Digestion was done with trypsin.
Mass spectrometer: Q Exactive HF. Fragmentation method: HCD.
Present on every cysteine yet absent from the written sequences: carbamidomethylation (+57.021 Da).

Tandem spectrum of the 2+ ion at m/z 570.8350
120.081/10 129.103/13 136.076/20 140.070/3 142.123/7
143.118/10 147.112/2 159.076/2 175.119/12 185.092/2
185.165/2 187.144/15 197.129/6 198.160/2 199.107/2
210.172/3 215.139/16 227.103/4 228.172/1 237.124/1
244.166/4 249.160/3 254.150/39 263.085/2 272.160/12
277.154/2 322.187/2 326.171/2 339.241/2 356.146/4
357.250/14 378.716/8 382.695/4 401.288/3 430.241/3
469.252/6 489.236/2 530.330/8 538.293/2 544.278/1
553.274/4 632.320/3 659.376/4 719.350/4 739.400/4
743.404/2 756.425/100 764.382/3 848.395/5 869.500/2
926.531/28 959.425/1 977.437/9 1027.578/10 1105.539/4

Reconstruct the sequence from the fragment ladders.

Neutral mass 1139.655 Da (precursor m/z 570.8350, 2+).

The y series is read from the C-terminus and starts from water plus a proton (19.018):
y1 175.119: +156.101 = R
y3 401.288: +226.169 = a mass that would fit L/I + L/I
y4 530.330: +129.042 = E
y5 659.376: +129.046 = E
y6 756.425: +97.049 = P
y8 926.531: +170.106 = a mass that would fit A + V, or G + L/I
y9 1027.578: +101.047 = T
Whole peptide (MH+) minus the last y ion: 113.08 = L/I

b ladder (N-terminus first), start = proton (1.007):
b2 215.139: +214.132 = a mass that would fit L/I + T
b3 272.160: +57.021 = G

From b 272.160, y 756.425 and the neutral mass: 113.09 = L/I

From these steps alone: LTGLPEE[226.169]R. I and L are not distinguished.

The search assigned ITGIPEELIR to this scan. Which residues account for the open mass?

LI weighs 226.168, for the gap of 226.169.
Its calculated mass is 1139.655 Da, and the precursor gives 1139.655.

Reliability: 0.99
Fragment annotation:
175.119 y1
401.288 y3
530.330 y4
659.376 y5
756.425 y6
378.716 y6++
926.531 y8
1027.578 y9
215.139 b2
272.160 b3
739.400 y6-NH3
197.129 b2-H2O
254.150 b3-H2O
187.144 a2
244.166 a3
159.076 int TG
199.107 int PE-CO
227.103 int PE
356.146 int PEE
Likely interfering peptide: ETYLVKEESYFFR (3+), giving y2 322.187, y3 469.252, y4 632.320, y5 719.350, y6 848.395, y7 977.437, y8 1105.539